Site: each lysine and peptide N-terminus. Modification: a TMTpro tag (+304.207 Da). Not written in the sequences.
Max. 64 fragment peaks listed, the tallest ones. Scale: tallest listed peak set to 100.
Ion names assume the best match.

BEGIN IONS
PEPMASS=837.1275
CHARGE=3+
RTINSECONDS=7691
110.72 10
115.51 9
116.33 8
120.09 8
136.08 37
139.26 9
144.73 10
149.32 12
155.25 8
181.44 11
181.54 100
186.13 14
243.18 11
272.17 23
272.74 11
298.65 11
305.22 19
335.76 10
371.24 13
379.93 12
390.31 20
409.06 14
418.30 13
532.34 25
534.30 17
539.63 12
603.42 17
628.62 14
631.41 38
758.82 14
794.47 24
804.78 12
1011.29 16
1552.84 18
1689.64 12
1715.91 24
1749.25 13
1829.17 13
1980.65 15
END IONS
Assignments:
b3+	631.41
imm(Y)	136.08
b2+	532.34
y12+	1715.91
b4+	794.47
y2+	272.17
a1+	390.31
tag ion	305.22
y11+	1552.84
a3+	603.42
y4+	534.30
y3++	186.13
y3+	371.24
b1+	418.30
Putative peptide: INVYYNEATGNKYVPR 0.99
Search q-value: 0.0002; Measured neutral mass: 2508.361 Da; Order not shown by the fragments: N6-K12, P15-R16

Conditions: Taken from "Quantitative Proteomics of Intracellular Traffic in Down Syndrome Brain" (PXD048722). In terms of species, the sample is from Mus musculus. Sample conditions: strain: Ts65Dn x B6C3F1 offspring; material: cerebral cortex synaptic fraction; extract: Triton-insoluble synaptic fraction. Cleaved with trypsin. Analysis was carried out on Orbitrap Fusion.